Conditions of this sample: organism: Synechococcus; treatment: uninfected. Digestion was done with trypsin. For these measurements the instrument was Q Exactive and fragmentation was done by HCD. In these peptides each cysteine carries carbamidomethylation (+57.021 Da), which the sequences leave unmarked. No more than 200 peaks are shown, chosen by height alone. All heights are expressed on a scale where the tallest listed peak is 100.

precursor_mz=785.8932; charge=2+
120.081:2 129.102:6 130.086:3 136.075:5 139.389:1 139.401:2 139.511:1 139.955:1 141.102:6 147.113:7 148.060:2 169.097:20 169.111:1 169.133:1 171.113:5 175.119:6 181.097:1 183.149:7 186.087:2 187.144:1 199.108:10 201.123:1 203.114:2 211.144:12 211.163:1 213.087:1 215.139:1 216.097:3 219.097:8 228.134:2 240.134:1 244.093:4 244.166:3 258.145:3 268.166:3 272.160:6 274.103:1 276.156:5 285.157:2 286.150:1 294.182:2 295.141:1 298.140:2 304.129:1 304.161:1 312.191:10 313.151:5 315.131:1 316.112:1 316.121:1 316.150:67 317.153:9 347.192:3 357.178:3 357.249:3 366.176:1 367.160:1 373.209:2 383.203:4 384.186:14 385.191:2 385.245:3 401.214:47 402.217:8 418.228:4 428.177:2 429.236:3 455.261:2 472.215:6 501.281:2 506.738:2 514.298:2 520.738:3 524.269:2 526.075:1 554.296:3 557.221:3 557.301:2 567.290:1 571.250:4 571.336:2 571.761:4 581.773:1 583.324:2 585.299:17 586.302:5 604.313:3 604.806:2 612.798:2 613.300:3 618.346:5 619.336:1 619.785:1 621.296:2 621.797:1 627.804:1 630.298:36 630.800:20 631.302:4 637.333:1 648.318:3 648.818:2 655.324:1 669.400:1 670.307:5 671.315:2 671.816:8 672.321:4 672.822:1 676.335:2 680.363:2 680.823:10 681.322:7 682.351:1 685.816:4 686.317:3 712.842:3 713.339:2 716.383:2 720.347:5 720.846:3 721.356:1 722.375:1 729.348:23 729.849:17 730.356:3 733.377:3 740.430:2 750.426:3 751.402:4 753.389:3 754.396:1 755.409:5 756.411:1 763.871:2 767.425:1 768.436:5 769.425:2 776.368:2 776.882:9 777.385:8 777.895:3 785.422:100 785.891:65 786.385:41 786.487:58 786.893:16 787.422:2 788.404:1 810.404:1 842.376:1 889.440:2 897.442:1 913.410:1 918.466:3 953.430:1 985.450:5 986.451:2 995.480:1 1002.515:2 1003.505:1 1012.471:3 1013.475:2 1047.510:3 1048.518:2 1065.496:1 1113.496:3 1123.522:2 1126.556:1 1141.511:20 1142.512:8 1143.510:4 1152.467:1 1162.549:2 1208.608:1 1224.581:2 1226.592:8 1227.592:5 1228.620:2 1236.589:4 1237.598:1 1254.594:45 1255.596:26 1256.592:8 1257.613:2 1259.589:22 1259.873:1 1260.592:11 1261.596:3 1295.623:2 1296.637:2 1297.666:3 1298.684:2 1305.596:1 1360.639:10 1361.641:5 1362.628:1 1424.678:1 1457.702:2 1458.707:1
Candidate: IPTPDEYHSIAAEK, 0.99
Molecular formula: C70H107N17O24 | Monoisotopic mass: 1569.7675 Da | Matched intensity: 33% | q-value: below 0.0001
Peaks accounted for: y1 = 147.11, y2 = 276.16, y3 = 347.19, y4 = 418.23, y6 = 618.35, y7 = 755.41, y8 = 918.47, y9 = 1047.51, y10(2+) = 581.77, y11 = 1259.59, y11(2+) = 630.30, y12 = 1360.64, y12(2+) = 680.82, y13 = 1457.70, y13(2+) = 729.35, b2 = 211.14, b3 = 312.19, b5 = 524.27, b8 = 953.43, b9(2+) = 520.74, b11 = 1224.58, b11(2+) = 612.80, b12 = 1295.62, b12(2+) = 648.32, b13 = 1424.68, b13(2+) = 712.84, y1-18 = 129.10, y1-17 = 130.09, y2-18 = 258.15, y11-18(2+) = 621.30, y12-18(2+) = 671.82, y13-18(2+) = 720.35, b3-18 = 294.18, a2 = 183.15, precursor-18(2+) = 776.88, precursor(2+) = 785.89, int(SIA) = 272.16, immonium Y = 136.08, y11-18(2+) iso1 = 621.80, y11(2+) iso1 = 630.80, y11(2+) iso2 = 631.30, b12(2+) iso1 = 648.82, y12-18(2+) iso1 = 672.32, y12-18(2+) iso2 = 672.82, y12(2+) iso1 = 681.32, b13(2+) iso1 = 713.34, y13-18(2+) iso1 = 720.85, y13(2+) iso1 = 729.85, y13(2+) iso2 = 730.36, y7 iso1 = 756.41, precursor-18(2+) iso1 = 777.39, y9 iso1 = 1048.52, y11 iso1 = 1260.59, y11 iso2 = 1261.60, b12 iso1 = 1296.64, y12 iso1 = 1361.64, y13 iso1 = 1458.71
Likely interfering peptide: ERGEIPAGSDELPAE, 2+, precursor 785.37. Ions: y1 = 148.06, y2 = 219.10, b2 = 286.15, y3 = 316.15, y4 = 429.24, b4 = 472.22, b5 = 585.30, b6 = 682.35, b7 = 753.39, b8 = 810.40, b9 = 897.44, y10 = 985.45, b10 = 1012.47, b11 = 1141.51, b12 = 1254.59